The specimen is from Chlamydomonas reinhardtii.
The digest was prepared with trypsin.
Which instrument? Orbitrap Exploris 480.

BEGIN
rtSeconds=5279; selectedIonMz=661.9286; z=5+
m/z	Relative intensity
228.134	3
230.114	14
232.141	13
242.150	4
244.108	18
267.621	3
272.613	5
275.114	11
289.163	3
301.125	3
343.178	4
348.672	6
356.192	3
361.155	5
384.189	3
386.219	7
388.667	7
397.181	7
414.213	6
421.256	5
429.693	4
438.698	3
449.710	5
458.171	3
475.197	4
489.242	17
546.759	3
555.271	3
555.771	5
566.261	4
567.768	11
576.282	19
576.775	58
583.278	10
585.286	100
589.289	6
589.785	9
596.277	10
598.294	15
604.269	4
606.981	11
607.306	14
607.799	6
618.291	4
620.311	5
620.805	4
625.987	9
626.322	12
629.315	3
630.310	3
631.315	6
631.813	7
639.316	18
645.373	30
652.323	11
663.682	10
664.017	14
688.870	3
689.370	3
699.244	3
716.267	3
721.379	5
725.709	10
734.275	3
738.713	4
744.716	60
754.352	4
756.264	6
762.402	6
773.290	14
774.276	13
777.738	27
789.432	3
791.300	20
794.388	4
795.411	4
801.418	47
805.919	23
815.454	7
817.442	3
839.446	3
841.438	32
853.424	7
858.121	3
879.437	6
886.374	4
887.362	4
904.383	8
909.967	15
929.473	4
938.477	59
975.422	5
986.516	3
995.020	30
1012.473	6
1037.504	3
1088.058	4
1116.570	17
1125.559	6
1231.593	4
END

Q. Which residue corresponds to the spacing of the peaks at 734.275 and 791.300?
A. The gap amounts to 57.025; the matching residue is glycine (G) at residue mass 57.021.

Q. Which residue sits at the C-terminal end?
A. Arginine [R].

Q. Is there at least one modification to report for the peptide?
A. None to report.

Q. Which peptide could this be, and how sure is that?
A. TGAMNSGDGIAVGWLGHASFKDQEGRELFVR
Certainty: 0.99

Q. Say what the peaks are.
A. 228.134 -> internal AVG; 230.114 -> b3; 242.150 -> internal GIA; 244.108 -> internal GW; 343.178 -> internal VGW; 361.155 -> b4; 414.213 -> internal AVGW; 421.256 -> y3; 458.171 -> b5-NH3; 475.197 -> b5; 606.981 -> y15^3; 625.987 -> y16^3; 626.322 -> y16^3 13C; 645.373 -> y5-H2O; 663.682 -> y17^3; 664.017 -> y17^3 13C; 688.870 -> y11^2; 689.370 -> y11^2 13C; 716.267 -> b8-H2O; 725.709 -> y18^3; 734.275 -> b8; 744.716 -> y19^3; 762.402 -> y12^2; 773.290 -> b9-H2O; 774.276 -> b9-NH3; 777.738 -> y20^3; 791.300 -> b9; 801.418 -> y21^3; 805.919 -> y13^2; 841.438 -> y14^2; 858.121 -> y23^3; 886.374 -> b10-H2O; 887.362 -> b10-NH3; 904.383 -> b10; 909.967 -> y15^2; 929.473 -> y16-H2O^2; 938.477 -> y16^2; 975.422 -> b11; 986.516 -> y17-NH3^2; 995.020 -> y17^2; 1088.058 -> y18^2; 1116.570 -> y19^2

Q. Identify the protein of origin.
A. Photosystem II CP47 reaction center protein (psbB, P37255), residues 327 to 357.

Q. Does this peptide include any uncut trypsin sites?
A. The missed-cleavage count is 2, with no cut after K21 and R26.

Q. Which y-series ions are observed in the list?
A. y3, y11, y12, y13, y14, y15, y16, y17, y18, y19, y20, y21 and y23.

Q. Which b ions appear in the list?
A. b3, b4, b5, b8, b9, b10 and b11.